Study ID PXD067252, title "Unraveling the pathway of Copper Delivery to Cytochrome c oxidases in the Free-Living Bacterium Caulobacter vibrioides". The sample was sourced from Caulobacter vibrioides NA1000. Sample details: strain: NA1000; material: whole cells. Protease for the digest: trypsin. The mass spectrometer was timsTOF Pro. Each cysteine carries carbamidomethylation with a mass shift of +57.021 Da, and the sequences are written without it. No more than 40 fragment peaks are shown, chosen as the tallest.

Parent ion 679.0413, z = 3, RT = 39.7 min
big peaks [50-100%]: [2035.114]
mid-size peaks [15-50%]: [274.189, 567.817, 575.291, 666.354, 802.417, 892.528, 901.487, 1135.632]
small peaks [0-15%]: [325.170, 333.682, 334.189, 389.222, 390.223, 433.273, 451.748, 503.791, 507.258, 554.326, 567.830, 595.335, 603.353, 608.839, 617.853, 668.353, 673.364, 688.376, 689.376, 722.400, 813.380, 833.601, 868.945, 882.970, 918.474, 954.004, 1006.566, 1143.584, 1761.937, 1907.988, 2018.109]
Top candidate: KATVEHLLNQVNLWDVR - 0.99
Modified residues: none
Calculated monoisotopic mass: 2034.1011 Da
Share of listed intensity explained: 69%
Bonds covered: 11 of 16
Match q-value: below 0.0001
Protein's organism: Caulobacter vibrioides
Stretches of unproven order: T3-H6, W14-D15, V16-R17
Fragment matches: 274.189 y2, 325.170 b6-NH3^2+, 333.682 b6^2+, 390.223 b7^2+, 503.791 b9^2+, 567.817 b10^2+, 575.291 y4, 608.839 b11-NH3^2+, 666.354 b6, 673.364 prec-NH3^3+, 688.376 y5, 722.400 b13-NH3^2+, 802.417 y6, 892.528 b8, 901.487 y7, 918.474 y15^2+, 954.004 y16^2+, 1006.566 b9, 1143.584 y9, 1761.937 b15, 2035.114 prec